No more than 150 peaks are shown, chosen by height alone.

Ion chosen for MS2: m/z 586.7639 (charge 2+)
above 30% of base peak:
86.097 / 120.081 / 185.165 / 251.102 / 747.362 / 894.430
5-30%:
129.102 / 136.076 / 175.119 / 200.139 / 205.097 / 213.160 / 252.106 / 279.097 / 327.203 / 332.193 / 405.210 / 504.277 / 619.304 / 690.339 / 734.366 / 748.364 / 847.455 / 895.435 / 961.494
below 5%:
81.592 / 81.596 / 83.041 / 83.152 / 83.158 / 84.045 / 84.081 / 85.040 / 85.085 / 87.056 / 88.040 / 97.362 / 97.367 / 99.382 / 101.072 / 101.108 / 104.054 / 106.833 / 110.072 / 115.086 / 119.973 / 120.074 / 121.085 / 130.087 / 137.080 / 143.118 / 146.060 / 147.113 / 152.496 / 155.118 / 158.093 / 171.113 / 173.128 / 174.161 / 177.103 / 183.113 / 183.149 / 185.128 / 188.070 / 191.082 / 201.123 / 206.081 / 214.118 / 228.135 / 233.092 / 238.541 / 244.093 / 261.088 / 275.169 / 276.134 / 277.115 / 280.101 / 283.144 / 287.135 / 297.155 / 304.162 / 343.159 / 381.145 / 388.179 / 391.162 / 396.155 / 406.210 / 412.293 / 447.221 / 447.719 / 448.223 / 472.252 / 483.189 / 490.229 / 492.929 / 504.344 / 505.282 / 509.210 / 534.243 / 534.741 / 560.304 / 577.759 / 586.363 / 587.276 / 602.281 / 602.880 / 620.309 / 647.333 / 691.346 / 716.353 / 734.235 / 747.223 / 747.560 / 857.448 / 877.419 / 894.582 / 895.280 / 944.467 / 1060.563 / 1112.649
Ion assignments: y1 (175.119), y2 (304.162), y3 (405.210), y4 (504.277), y5 (619.304), y6 (690.339), y7 (747.362), y8 (894.430), b2 (279.097), b4 (483.189), y1-NH3 (158.093), y2-NH3 (287.135), y3-NH3 (388.179), y5-NH3 (602.281), b2-H2O (261.088), a1 (88.040), a2 (251.102), parent-H2O(2+) (577.759), internal VT-CO (173.128), internal FG-CO (177.103), internal VT-H2O (183.113), internal VT (201.123), internal FG (205.097), internal GAD (244.093), internal FGA (276.134), internal GADV (343.159), internal FGAD (391.162), imm E-H2O (84.045), imm F (120.081), imm Y (136.076), imm F 13C (121.085), imm Y 13C (137.080), a2 13C (252.106), b2 13C (280.101), y3 13C (406.210), y4 13C (505.282), y5 13C (620.309), y6 13C (691.346), y7 13C (748.364), y8 13C (895.435)
Matches: {"DYFGADVTER": "99%"}
Modified residues: none | Chemical formula: C51H73N13O19 | Theoretical neutral mass: 1171.5146 Da | Backbone bonds with an ion: 8 of 9 | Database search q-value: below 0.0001 | Taxon: Paracoccus denitrificans | Precursor neutral mass: 1171.513 Da

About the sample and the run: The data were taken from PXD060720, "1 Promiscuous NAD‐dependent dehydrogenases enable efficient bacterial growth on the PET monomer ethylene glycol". Sampled organism(s): Paracoccus denitrificans SD1. Sample conditions: material: cells. Digestion of the proteins employed trypsin. Mass spectrometer Orbitrap Exploris 480, fragmentation HCD.